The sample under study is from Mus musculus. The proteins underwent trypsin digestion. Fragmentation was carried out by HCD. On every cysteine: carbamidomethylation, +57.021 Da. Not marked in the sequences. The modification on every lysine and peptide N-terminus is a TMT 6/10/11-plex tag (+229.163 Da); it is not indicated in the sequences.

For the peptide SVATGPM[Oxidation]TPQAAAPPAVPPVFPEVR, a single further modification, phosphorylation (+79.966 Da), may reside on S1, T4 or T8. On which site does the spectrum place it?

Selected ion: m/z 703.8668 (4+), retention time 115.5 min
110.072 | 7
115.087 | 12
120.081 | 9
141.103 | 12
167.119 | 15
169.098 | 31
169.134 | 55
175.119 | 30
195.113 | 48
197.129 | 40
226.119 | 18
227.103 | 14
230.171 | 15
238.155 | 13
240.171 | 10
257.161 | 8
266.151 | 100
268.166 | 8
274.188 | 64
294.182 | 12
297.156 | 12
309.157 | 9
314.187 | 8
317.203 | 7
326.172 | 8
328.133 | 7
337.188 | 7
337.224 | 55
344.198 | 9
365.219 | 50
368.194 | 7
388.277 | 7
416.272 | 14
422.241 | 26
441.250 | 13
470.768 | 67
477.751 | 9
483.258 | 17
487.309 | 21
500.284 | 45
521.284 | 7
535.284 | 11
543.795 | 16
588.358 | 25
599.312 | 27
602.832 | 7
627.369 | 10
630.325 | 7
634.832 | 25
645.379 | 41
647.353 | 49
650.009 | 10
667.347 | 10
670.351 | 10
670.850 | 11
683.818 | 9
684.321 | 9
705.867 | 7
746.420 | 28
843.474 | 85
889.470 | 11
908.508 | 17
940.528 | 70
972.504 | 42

Site assignment: T8 (SVATGPM[Oxidation]T[Phospho]PQAAAPPAVPPVFPEVR). The ion evidence from b4 at 588.358, b5 at 645.379 and b7 at 889.470 matches a modified T8 and not a modification on T4. Evidence: b3 at 487.309, b4 at 588.358 and b5 at 645.379. Fits T8. Does not fit S1.

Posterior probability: 99%
What each peak is: imm. F (120.081); internal-AP-CO (141.103); internal-PP-CO (167.119); internal-AP (169.098); internal-VP-CO (169.134); y1 (175.119); internal-PP (195.113); internal-VP (197.129); internal-PQ (226.119); internal-PE (227.103); intact tag (230.171); y2-NH3 (257.161); internal-APP (266.151); internal-PAV (268.166); y2 (274.188); internal-VPP (294.182); internal-PQA (297.156); b1 (317.203); internal-PEV (326.172); internal-AAPP (337.188); internal-PVF (344.198); internal-PPAV (365.219); internal-PQAA (368.194); a2 (388.277); b2 (416.272); y7++ (422.241); internal-PPVF (441.250); y8++ (470.768); y4-NH3 (483.258); b3 (487.309); y4 (500.284); b4 (588.358); b5-H2O (627.369); y5-NH3 (630.325); b5 (645.379); y5 (647.353); internal-PPVFPE (667.347); y6 (746.420); y7 (843.474); b7 (889.470); y8 (940.528); b8-H3PO4 (972.504)